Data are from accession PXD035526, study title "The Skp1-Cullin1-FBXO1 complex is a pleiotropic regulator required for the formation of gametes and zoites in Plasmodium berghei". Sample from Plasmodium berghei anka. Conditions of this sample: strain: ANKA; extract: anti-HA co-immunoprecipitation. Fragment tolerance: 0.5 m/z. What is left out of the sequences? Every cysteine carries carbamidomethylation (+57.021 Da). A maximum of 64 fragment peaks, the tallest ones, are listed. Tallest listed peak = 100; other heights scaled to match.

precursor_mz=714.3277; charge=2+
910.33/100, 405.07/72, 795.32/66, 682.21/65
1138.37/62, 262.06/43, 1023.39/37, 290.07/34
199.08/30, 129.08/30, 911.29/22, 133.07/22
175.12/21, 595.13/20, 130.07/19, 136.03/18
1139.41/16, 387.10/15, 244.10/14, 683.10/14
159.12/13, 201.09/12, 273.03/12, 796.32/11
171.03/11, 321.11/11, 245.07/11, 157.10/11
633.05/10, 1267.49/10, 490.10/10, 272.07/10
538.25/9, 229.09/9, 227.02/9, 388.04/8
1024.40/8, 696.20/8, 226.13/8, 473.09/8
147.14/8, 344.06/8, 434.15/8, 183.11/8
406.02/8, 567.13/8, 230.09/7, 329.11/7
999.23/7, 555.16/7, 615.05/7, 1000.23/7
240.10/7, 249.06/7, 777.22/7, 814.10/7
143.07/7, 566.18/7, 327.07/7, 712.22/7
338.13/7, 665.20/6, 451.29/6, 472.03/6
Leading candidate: CEDIDISGSLYR (very high, 99%)
Formula: C59H94N16O23S
Monoisotopic mass: 1426.6398 Da
Error: +0.7 ppm
Share of listed intensity explained: 70%
Bond coverage: 11 of 11
Precursor neutral mass: 1426.641 Da
Residues the ladder does not order: none
Matched peaks: 175.12: y1+; 338.13: y2+; 451.29: y3+; 538.25: y4+; 595.13: y5+; 682.21: y6+; 795.32: y7+; 910.33: y8+; 1023.39: y9+; 1138.37: y10+; 1267.49: y11+; 290.07: b2+; 405.07: b3+; 633.05: b5+; 157.10: y1-H2O+; 321.11: y2-NH3+; 434.15: y3-NH3+; 665.20: y6-NH3+; 777.22: y7-H2O+; 272.07: b2-H2O+; 387.10: b3-H2O+; 615.05: b5-H2O+; 133.07: a1+; 262.06: a2+; 490.10: a4+; 136.03: imm(Y); 406.02: b3+ isotope; 683.10: y6+ isotope; 796.32: y7+ isotope; 911.29: y8+ isotope; 1024.40: y9+ isotope; 1139.41: y10+ isotope